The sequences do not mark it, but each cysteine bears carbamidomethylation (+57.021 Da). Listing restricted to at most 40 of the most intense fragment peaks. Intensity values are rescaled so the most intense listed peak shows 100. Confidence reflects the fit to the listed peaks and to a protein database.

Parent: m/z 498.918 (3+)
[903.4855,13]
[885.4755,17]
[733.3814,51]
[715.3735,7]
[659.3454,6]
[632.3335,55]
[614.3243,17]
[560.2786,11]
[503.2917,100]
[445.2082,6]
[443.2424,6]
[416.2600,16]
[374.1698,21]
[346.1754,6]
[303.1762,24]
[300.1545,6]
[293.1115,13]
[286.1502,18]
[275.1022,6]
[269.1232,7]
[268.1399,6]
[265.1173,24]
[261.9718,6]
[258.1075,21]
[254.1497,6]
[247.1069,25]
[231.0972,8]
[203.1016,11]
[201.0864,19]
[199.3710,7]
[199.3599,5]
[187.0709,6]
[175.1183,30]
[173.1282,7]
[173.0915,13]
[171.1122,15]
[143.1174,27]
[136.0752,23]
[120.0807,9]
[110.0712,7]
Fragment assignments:
503.29: y(4)
632.33: y(5)
733.38: y(6)
175.12: y(1)
143.12: VA-28 internal
303.18: y(2)
265.12: a(2)
136.08: Imm-Y
374.17: b(3)-18
258.11: AEG internal
201.09: AE internal
286.15: y(2)-17
614.32: y(5)-18
885.48: y(8)-18
416.26: y(3)
171.11: VA internal
293.11: b(2)
173.09: AE-28 internal
903.49: y(8)
203.10: TE-28 internal
231.10: TE internal
715.37: y(6)-18
445.21: b(4)-18
275.10: b(2)-18
187.07: EG internal
443.24: y(8)-18^2
300.15: VAE internal
Best hit: EYVAEGLTESIQR, firm
Modified residues: none; Theoretical neutral mass: 1493.7362 Da; Intensity explained: 84%; Cleavages seen: 8 of 12; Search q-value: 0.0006; Source protein: Leukocyte surface antigen CD53 (CD53, Q58DM3); Residues: 112-124; Taxon: Bos taurus

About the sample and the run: Organism of origin: Bos taurus. Conditions of this sample: strain: TBL20 (BL20 infected with Theileria annulata Hissar); material: extracellular vesicles from culture supernatant; treatment: Theileria annulata infection; time: 12 hours conditioning; medium: RPMI with 20% EV-depleted fetal calf serum; extract: ultracentrifugation EV pellet, tryptic digest. Enzymatic digestion was performed using trypsin. MS/MS acquired on Q Exactive.